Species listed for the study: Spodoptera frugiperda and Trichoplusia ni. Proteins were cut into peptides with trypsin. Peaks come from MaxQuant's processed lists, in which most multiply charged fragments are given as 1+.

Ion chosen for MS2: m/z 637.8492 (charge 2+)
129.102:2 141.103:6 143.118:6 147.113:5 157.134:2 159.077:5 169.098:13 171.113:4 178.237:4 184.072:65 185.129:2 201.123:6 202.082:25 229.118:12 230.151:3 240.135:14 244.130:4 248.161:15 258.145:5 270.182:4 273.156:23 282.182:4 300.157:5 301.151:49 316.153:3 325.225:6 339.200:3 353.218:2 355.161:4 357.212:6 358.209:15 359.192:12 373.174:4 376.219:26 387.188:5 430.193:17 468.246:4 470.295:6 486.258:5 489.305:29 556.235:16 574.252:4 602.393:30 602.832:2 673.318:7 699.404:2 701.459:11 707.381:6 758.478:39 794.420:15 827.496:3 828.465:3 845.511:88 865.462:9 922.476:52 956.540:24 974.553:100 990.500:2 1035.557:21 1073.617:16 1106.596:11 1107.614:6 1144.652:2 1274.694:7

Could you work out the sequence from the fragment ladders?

The 2+ precursor ion, m/z 637.8492, has neutral mass 1273.684 Da.

y series, read from the C-terminus, starting from water plus a proton (19.018):
y1 147.113: +128.095 = K
y2 248.161: +101.048 = T
y3 376.219: +128.058 = Q
y4 489.305: +113.086 = L/I
y5 602.393: +113.088 = L/I
y6 701.459: +99.066 = V
y7 758.478: +57.019 = G
y8 845.511: +87.033 = S
y9 974.553: +129.042 = E
y10 1073.617: +99.064 = V
y11 1144.652: +71.035 = A
Whole peptide (MH+) minus the last y ion: 130.04 = S with the terminal +43.01

Beginning at a proton (1.007), read the b ions from the N-terminus:
b2 202.082: +201.075 = a gap that could be N + S
b3 301.151: +99.069 = V
b4 430.193: +129.042 = E
b6 574.252: +144.059 = a gap that could be G + S
b7 673.318: +99.066 = V

Sequence matched: [Carbamyl]-SAVESGVLIQTK (theoretical mass 1273.688 Da). These steps cannot tell L from I.

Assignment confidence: 90%
Peak assignments: 129.10: y1-H2O, 143.12: int(AV-CO), 147.11: y1, 171.11: int(AV), 184.07: b2-H2O, 201.12: int(VE-CO), 202.08: b2, 229.12: int(VE), 230.15: y2-H2O, 244.13: int(SGV), 248.16: y2, 270.18: int(GVL), 273.16: a3, 300.16: int(AVE), 301.15: b3, 316.15: int(VES), 357.21: int(SGVL), 358.21: y3-H2O, 359.19: y3-NH3, 373.17: int(VESG), 376.22: y3, 387.19: int(AVES), 430.19: b4, 489.31: y4, 556.24: b6-H2O, 574.25: b6, 602.39: y5, 673.32: b7, 701.46: y6, 758.48: y7, 827.50: y8-H2O, 845.51: y8, 956.54: y9-H2O, 974.55: y9, 1073.62: y10, 1144.65: y11, 1274.69: precursor